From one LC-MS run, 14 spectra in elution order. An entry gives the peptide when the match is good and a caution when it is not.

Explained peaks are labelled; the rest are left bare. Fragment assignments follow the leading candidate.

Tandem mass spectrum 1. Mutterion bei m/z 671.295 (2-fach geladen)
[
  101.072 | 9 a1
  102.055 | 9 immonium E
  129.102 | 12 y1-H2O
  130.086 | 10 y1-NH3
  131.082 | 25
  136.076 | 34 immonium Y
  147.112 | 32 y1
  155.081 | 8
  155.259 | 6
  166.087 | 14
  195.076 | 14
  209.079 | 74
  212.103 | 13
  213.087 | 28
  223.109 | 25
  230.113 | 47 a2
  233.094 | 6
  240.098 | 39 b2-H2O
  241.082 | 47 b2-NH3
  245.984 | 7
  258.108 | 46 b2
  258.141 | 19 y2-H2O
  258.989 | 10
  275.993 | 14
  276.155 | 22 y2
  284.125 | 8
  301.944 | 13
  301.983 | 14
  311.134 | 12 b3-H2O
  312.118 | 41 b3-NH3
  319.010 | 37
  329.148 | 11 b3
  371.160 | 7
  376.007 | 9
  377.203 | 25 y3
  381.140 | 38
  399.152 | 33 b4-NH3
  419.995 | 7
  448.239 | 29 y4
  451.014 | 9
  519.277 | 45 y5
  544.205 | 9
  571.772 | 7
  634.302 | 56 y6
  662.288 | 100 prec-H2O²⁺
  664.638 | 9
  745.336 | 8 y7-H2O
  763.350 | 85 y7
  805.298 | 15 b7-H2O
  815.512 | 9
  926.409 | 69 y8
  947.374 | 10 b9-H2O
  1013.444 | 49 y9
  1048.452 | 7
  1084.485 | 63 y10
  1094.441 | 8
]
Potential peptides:
#1 QEASYEDAATEK [confident]
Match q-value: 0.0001; Stretches of unproven order: Q1-E2

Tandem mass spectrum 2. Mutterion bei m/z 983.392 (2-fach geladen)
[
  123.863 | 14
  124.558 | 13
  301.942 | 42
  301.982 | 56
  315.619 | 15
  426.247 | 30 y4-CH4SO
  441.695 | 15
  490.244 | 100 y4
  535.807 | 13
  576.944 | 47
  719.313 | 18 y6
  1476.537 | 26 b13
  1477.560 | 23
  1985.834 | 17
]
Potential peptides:
#1 [-17.0265]-QGEMEEDTDTKNDPM[+15.9949]AR [tentative]

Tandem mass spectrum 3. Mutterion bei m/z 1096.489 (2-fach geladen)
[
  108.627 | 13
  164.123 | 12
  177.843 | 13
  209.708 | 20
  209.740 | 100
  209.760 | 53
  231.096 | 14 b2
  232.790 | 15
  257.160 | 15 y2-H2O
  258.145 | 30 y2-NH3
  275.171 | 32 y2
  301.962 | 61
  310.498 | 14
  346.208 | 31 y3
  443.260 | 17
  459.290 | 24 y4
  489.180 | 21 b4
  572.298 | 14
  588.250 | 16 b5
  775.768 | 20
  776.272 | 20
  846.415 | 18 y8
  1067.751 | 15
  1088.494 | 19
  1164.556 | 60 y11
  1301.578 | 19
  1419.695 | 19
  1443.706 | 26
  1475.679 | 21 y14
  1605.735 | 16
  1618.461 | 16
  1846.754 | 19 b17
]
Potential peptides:
#1 TEEEVESSHGFNNSGELAQK [fairly confident]
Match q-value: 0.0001; Stretches of unproven order: T1-E2, S7-H9, G10-N12, N13-E16, Q19-K20

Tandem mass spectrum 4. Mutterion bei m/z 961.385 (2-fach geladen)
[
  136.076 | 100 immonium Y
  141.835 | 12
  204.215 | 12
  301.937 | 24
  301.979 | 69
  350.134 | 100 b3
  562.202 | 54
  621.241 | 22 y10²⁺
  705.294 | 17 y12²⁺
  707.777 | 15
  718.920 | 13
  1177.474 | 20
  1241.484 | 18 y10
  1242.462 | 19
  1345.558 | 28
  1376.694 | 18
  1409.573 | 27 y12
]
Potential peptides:
#1 ADYYPAPENDM[+15.9949]STEM[+15.9949]R [tentative]

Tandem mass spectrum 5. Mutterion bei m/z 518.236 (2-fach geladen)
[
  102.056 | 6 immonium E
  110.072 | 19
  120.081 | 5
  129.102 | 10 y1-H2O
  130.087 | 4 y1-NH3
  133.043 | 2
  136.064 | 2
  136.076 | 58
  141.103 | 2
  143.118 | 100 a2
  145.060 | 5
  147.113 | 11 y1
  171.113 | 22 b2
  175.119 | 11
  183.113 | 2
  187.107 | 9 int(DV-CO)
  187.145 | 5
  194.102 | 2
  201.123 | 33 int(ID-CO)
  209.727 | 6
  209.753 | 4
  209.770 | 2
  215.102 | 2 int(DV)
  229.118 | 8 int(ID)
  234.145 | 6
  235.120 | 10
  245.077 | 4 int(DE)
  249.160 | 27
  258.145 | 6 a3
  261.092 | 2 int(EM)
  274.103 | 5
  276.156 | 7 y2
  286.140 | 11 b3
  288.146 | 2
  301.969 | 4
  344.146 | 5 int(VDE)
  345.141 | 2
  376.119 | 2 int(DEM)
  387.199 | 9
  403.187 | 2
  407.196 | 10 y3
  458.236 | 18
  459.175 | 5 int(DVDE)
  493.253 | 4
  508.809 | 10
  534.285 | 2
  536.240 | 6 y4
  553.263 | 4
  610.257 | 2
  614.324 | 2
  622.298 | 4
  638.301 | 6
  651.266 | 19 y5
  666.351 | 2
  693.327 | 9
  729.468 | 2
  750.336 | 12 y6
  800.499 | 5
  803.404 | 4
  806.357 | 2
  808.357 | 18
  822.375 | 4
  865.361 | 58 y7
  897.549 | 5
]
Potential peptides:
#1 GIDVDEMEK [confident]
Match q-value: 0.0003; Stretches of unproven order: G1-I2

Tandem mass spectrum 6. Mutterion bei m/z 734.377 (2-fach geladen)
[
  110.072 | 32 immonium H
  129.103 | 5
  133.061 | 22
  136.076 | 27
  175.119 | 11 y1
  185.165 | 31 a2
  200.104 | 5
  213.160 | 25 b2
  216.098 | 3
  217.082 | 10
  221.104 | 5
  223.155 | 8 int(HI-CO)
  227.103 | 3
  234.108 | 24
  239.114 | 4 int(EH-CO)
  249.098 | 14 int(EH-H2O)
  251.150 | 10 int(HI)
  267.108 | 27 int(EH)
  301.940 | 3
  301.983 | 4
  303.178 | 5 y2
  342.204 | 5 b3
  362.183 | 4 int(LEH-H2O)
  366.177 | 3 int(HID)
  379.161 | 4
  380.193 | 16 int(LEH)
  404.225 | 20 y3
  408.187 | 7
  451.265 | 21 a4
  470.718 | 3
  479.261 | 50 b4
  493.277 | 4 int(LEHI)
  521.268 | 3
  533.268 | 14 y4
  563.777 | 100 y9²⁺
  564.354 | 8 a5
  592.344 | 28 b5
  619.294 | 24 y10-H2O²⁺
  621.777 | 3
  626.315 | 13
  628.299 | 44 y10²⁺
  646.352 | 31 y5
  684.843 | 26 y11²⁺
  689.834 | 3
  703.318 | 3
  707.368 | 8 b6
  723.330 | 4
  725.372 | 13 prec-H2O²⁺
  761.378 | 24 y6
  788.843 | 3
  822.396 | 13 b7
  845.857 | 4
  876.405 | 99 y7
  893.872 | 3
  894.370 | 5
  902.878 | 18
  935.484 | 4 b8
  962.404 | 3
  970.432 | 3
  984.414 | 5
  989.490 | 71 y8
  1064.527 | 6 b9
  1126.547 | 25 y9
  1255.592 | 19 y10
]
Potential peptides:
#1 VLEHIDDIETQR [confident]
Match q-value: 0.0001; Stretches of unproven order: none

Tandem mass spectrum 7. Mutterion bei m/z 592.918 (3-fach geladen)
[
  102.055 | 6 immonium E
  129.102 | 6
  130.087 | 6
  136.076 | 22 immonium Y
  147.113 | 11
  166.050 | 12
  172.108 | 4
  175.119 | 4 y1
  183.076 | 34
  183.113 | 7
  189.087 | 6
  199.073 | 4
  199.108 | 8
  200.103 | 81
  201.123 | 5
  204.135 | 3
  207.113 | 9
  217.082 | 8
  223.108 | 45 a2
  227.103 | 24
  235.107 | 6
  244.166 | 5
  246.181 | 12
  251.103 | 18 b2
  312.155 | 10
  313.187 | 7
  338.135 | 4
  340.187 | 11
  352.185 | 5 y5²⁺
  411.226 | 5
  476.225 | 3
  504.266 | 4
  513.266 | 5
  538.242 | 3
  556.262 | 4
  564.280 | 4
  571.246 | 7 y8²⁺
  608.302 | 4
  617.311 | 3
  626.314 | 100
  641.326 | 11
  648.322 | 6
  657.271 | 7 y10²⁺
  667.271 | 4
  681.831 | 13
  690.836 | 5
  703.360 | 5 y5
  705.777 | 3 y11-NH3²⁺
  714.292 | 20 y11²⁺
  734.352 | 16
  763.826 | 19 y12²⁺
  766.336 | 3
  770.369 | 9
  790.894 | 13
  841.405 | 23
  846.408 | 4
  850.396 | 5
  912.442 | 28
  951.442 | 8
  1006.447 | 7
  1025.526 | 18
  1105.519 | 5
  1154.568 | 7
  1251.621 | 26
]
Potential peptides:
#1 SYVNGDC[+57.0215]YDGEWRR [fairly confident]
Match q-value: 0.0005; Stretches of unproven order: S1-Y2, G5-D6, C7-D9, G10-R13

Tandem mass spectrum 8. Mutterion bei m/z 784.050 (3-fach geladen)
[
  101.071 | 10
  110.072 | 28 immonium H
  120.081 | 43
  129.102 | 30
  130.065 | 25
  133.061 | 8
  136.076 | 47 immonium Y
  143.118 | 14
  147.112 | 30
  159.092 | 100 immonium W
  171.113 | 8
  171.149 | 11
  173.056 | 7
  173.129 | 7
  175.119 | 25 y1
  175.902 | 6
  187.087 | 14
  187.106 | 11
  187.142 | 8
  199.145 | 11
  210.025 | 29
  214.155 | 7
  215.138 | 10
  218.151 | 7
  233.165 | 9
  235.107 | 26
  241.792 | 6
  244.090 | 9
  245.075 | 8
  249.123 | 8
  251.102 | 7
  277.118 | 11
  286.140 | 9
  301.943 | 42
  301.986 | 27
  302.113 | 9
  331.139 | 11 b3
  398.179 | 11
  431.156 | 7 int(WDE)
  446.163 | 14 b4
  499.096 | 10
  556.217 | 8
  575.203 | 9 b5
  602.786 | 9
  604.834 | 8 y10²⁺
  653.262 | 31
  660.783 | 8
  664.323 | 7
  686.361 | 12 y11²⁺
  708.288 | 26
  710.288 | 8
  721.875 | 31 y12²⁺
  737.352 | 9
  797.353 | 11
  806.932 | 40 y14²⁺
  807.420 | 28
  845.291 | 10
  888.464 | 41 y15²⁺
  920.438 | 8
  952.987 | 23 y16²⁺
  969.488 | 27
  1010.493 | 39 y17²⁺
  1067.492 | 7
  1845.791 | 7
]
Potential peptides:
#1 SGWDEYGIAYSRPTENVHIR [fairly confident]
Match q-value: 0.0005; Stretches of unproven order: S1-W3, G7-I8, S11-I19

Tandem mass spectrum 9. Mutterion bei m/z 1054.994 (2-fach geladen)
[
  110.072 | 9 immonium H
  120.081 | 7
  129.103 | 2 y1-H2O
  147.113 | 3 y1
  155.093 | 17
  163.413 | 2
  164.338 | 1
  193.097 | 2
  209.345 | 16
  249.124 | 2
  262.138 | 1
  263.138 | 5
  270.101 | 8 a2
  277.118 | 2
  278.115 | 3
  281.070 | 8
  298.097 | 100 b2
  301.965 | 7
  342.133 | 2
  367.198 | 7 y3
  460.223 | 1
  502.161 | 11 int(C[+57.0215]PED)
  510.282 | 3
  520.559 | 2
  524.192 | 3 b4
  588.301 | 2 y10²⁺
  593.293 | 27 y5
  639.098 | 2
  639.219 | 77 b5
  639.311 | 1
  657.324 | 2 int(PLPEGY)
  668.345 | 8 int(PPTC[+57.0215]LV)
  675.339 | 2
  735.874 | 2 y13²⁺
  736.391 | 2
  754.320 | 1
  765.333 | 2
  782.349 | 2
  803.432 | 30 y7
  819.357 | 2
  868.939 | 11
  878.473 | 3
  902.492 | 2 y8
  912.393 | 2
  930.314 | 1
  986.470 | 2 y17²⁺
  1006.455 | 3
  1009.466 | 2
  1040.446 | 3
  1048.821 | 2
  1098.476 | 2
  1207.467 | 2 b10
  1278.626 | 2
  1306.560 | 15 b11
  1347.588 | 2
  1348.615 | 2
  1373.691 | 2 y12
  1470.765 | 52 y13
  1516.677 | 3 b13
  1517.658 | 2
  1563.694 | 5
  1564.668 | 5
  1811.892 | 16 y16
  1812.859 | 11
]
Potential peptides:
#1 HC[+57.0215]PEDPPTC[+57.0215]LVPLPEGYK [confident]
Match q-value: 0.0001; Stretches of unproven order: P3-E4, P7-T8, C9-L10, P12-L13, P14-E15, G16-Y17

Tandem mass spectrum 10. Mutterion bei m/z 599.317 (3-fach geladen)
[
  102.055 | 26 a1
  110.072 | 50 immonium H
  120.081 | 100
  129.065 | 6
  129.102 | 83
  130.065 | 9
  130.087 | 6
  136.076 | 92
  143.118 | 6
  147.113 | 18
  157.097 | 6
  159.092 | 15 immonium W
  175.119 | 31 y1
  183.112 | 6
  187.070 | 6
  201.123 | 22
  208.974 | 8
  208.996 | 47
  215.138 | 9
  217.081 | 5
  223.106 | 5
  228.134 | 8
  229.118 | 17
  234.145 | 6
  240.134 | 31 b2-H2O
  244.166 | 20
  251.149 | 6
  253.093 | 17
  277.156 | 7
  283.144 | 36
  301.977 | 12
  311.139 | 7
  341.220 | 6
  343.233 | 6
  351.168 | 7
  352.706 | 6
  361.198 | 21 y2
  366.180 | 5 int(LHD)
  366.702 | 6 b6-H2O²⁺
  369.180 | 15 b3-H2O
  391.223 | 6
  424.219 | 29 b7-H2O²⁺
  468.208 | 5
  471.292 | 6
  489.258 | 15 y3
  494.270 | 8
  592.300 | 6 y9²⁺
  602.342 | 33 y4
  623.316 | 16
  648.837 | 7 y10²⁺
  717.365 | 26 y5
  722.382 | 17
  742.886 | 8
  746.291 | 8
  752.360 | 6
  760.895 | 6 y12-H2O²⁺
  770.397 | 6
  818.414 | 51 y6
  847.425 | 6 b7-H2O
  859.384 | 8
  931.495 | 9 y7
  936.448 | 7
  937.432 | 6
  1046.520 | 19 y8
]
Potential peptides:
#1 EKELLHDITDLQWR [confident]
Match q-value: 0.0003; Stretches of unproven order: E1-L4

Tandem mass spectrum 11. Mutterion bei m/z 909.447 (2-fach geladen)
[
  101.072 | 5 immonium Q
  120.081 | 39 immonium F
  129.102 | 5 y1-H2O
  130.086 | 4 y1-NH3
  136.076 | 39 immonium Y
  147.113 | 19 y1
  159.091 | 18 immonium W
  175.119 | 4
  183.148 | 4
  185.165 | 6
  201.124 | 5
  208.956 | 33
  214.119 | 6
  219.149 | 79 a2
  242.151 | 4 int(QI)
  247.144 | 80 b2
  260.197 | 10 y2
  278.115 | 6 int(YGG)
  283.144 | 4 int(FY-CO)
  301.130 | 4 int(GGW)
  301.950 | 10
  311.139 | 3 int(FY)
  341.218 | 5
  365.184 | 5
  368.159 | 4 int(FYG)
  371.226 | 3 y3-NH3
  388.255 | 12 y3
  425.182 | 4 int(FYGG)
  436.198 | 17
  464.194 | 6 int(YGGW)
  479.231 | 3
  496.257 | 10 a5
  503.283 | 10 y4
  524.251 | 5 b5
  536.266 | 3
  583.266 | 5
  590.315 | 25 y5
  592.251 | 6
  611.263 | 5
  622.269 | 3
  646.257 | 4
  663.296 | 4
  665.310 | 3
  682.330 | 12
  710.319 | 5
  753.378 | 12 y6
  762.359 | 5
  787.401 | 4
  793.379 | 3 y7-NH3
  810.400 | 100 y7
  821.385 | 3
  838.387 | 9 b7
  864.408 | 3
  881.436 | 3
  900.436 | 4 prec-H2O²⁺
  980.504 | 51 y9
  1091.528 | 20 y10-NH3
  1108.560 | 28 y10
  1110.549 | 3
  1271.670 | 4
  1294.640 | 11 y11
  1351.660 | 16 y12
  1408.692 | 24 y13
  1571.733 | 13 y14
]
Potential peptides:
#1 VFYGGWQAVGYSDQIK [confident]
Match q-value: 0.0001; Stretches of unproven order: V1-F2, A8-V9

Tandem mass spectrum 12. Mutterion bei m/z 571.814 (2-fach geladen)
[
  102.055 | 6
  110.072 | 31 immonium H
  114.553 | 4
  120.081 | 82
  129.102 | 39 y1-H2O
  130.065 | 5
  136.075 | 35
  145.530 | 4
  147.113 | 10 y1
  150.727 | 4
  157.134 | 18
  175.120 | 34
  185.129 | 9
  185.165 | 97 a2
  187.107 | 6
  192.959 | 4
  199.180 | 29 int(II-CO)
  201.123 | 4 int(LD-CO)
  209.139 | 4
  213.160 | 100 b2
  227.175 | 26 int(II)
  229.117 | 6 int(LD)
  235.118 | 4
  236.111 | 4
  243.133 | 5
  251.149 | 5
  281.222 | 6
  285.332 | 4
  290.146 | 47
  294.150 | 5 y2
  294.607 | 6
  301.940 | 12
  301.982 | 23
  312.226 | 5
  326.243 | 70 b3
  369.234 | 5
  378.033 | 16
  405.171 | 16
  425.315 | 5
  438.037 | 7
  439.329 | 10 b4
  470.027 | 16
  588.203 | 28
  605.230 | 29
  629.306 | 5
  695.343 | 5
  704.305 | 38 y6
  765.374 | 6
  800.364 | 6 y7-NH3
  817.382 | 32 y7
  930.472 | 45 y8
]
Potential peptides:
#1 VIILDGTHM[+15.9949]K [confident]
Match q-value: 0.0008; Stretches of unproven order: V1-I2, D5-H8

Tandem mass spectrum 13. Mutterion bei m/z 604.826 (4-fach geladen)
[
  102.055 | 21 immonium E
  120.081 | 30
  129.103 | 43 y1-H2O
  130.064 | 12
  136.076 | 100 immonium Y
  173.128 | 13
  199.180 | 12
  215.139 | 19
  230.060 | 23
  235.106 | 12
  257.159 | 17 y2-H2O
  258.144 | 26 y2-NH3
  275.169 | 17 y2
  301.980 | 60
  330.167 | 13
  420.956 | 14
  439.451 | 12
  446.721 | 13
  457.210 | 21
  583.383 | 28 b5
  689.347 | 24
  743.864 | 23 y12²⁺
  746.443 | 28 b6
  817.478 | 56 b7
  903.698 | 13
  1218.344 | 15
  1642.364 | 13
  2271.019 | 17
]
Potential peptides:
#1 KLDLLYALLETEDHC[+57.0215]TLIQK [fairly confident]
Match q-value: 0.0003; Stretches of unproven order: K1-L5, L9-I18, Q19-K20

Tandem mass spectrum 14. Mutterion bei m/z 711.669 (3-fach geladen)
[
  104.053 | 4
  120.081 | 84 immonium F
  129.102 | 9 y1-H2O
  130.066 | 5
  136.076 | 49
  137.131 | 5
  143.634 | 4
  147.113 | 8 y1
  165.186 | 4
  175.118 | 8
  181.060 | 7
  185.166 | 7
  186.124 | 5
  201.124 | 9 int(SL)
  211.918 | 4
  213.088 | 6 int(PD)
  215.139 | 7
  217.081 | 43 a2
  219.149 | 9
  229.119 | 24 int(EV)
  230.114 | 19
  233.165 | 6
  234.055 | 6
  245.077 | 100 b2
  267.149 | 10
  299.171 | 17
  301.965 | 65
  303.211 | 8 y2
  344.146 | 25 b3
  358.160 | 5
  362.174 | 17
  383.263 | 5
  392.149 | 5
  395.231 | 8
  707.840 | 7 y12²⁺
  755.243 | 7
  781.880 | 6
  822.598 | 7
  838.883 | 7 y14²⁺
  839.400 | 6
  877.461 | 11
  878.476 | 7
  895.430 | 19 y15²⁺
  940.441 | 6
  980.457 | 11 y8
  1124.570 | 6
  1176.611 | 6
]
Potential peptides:
#1 DEVLDFFSSLGFTC[+57.0215]PDRK [fairly confident]
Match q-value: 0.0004; Stretches of unproven order: D1-E2, D5-F6, F7-L10, G11-D16

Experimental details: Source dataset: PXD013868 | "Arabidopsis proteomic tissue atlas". Taxonomy: Arabidopsis thaliana. Sample details: strain: Columbia-0; genotype: wild type. Digestion of the proteins employed trypsin. Spectra were acquired by HCD fragmentation; the instrument was Q Exactive HF.